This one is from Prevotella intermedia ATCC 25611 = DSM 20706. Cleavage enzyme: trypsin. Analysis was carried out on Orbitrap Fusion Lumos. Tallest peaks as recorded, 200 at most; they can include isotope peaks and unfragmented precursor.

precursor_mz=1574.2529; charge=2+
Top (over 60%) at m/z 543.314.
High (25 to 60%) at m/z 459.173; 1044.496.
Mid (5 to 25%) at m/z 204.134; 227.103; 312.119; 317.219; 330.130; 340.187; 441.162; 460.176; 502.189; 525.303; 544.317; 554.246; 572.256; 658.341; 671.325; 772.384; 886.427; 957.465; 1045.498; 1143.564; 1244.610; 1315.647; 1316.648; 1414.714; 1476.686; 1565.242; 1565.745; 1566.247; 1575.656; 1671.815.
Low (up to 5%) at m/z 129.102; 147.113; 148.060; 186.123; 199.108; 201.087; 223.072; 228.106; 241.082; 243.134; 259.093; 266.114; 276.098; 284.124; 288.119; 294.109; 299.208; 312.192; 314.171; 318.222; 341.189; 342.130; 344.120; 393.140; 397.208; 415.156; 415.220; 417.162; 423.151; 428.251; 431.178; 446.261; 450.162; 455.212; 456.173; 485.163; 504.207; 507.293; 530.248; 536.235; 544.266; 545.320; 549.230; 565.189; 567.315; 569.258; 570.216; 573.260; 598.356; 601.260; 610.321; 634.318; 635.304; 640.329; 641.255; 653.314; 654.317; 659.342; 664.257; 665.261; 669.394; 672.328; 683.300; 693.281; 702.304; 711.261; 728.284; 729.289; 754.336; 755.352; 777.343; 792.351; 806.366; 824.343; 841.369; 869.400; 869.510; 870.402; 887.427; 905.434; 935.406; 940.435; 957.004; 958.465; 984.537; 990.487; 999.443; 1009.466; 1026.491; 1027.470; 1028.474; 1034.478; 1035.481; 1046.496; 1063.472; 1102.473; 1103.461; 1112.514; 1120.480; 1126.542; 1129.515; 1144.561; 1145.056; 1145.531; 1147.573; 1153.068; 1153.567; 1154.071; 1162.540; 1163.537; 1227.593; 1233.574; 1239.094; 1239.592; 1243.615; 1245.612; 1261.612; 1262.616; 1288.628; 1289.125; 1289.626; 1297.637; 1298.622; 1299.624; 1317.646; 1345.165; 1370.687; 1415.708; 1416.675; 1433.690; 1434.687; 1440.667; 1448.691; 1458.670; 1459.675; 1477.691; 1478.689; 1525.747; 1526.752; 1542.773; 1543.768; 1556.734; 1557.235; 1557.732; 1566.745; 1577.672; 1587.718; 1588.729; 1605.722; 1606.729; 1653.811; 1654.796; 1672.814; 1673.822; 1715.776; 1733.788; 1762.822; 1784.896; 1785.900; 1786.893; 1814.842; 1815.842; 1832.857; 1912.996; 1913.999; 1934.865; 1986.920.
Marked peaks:
147.113,y1 +K
204.134,y2 +G
317.219,y3 +I
446.261,y4 +E
543.314,y5 +P
658.341,y6 +D
772.384,y7 +N
886.427,y8 +N
957.465,y9 +A
1044.496,y10 +S
1143.564,y11 +V
1244.610,y12 +T
1315.647,y13 +A
1414.714,y14 +V
1542.773,y15 +Q
1671.815,y16 +E
1784.896,y17 +I
1912.996,y18 +K
957.004,y18^2
1153.068,y21^2 +NYD
1239.094,y23^2 +GD
1288.628,y24^2 +V
1345.165,y25^2 +I
259.093,b2 +(ac)-ES
330.130,b3 +A
459.173,b4 +E
572.256,b5 +I
671.325,b6 +V
1120.480,b10
1476.686,b13 +DKI
1605.722,b14 +E
1733.788,b15 +Q
1832.857,b16 +V
129.102,y1-H2O
186.123,y2-H2O
299.208,y3-H2O
428.251,y4-H2O
525.303,y5-H2O
640.329,y6-H2O
755.352,y7-NH3
869.400,y8-NH3
940.435,y9-NH3
1026.491,y10-H2O
1027.470,y10-NH3
1126.542,y11-NH3
1227.593,y12-NH3
1297.637,y13-H2O
1298.622,y13-NH3
1525.747,y15-NH3
1653.811,y16-H2O
241.082,b2-H2O
312.119,b3-H2O
441.162,b4-H2O
554.246,b5-H2O
653.314,b6-H2O
1102.473,b10-H2O
1103.461,b10-NH3
1458.670,b13-H2O
1587.718,b14-H2O
1715.776,b15-H2O
1814.842,b16-H2O
1986.920,b18-H2O
431.178,a4
1448.691,a13
1565.242,parent-H2O^2
199.108,internal PE-CO
201.087,internal AE
227.103,internal PE
243.134,internal EI
288.119,internal SAE
314.171,internal AEI
340.187,internal PEI
342.130,internal DPE
344.120,internal NND
393.140,internal DNY
397.208,internal PEIG
415.156,internal ANND
450.162,internal GDNY
455.212,internal DPEI
456.173,internal NDPE
228.106,internal PE iso1
318.222,y3 iso1
341.189,internal PEI iso1
460.176,b4 iso1
544.317,y5 iso1
545.320,y5 iso2
573.260,b5 iso1
654.317,b6-H2O iso1
659.342,y6 iso1
672.328,b6 iso1
870.402,y8-NH3 iso1
887.427,y8 iso1
958.465,y9 iso1
1028.474,y10-NH3 iso1
1045.498,y10 iso1
1046.496,y10 iso2
1144.561,y11 iso1
1153.567,y21^2 iso1
1154.071,y21^2 iso2
1239.592,y23^2 iso1
1245.612,y12 iso1
1289.125,y24^2 iso1
1289.626,y24^2 iso2
1299.624,y13-NH3 iso1
1316.648,y13 iso1
1317.646,y13 iso2
1415.708,y14 iso1
1459.675,b13-H2O iso1
1477.691,b13 iso1
1478.689,b13 iso2
1526.752,y15-NH3 iso1
1543.768,y15 iso1
1565.745,parent-H2O^2 iso1
1566.247,parent-H2O^2 iso2
1566.745,parent-H2O^2 iso3
1588.729,b14-H2O iso1
1606.729,b14 iso1
1672.814,y16 iso1
1673.822,y16 iso2
1785.900,y17 iso1
1786.893,y17 iso2
1815.842,b16-H2O iso1
1913.999,y18 iso1
Call: (ac)-ESAEIVGDNYDKIEQVATVSANNDPEIGK 85%
Modifications: acetylation on the N-terminus
Precursor error: +0.7 ppm
Explained intensity: 81%
Bond coverage: 25 of 28
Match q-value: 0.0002
Measured neutral mass: 3146.491 Da
Residues the ladder does not order: E1-S2, G7-D8, N9-Y10